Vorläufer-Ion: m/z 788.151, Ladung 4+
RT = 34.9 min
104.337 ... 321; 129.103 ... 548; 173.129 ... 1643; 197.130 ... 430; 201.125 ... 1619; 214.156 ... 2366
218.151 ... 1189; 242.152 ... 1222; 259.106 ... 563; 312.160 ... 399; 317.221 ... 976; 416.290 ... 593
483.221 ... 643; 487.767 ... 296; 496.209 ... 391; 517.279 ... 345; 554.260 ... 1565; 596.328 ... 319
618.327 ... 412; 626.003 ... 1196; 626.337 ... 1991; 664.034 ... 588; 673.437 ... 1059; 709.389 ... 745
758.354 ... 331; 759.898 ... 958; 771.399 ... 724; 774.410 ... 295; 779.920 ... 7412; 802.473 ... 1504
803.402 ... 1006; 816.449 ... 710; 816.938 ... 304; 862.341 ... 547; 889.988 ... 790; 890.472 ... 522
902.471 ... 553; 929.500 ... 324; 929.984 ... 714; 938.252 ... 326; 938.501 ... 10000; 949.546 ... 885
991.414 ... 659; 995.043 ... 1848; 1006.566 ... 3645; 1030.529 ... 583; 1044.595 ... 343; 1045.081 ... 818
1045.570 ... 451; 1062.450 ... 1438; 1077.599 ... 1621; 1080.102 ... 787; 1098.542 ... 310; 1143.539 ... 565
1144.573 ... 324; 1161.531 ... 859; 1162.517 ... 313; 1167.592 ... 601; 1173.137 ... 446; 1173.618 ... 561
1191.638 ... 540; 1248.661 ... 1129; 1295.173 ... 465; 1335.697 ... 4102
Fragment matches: a2 173.129, b2 201.125, y5 517.279, PFLTH internal 596.328, y6 618.327, y17+++ 626.003, y17+++ iso1 626.337, y14++ 759.898, y8 803.402, y15++ 816.449, y16++ 889.988, y9 902.471, y17-H2O++ 929.500, y17-NH3++ 929.984, y17++ 938.501, b10 991.414, y18++ 995.043, y10 1030.529, y19++ 1044.595, b11 1062.450, y20++ 1080.102, b12 1161.531, y11 1167.592, y22++ 1173.137
Sequences that fit:
1) SLVDM(ox)GGEGEAVLPFLTHLHQVGQTGSTPR (90%)
Formula: C136H217N39O45S
Intensity explained: 42%
Source protein: Electron transfer flavoprotein subunit alpha (C3Y92_01760, A0A4P6HI49)
Observed mass: 3148.575 Da
Residues whose order the peaks leave open: S1-L2, V3-E8, G9-E10, T17-L19, G23-Q24, G26-R30
Likely co-fragmented peptide: QISGNAGFEGSIVVAK (2+, m/z 788.93): y2 218.151, b2 242.152, y3 317.221, y4 416.290, y8 802.473, y9 949.546, y10 1006.566, y11 1077.599, y13 1248.661, y14 1335.697

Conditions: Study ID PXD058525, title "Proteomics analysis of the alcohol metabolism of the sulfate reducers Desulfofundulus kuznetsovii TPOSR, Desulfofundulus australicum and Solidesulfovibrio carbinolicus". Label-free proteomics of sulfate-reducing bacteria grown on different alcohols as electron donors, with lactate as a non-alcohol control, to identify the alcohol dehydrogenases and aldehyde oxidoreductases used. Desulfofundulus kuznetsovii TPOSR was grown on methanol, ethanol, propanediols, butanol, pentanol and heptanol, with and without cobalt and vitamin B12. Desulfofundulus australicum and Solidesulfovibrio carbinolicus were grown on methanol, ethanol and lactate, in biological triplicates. Recorded for this sample: material: cells; genotype: wild type; treatment: electron donor: ethanol; dose: 20 mM; medium: sulfate basal medium with cobalt and vitamin B12; time: mid-exponential phase. Proteolysis was carried out with trypsin. Instrument: Orbitrap Exploris 480 (fragmentation by HCD).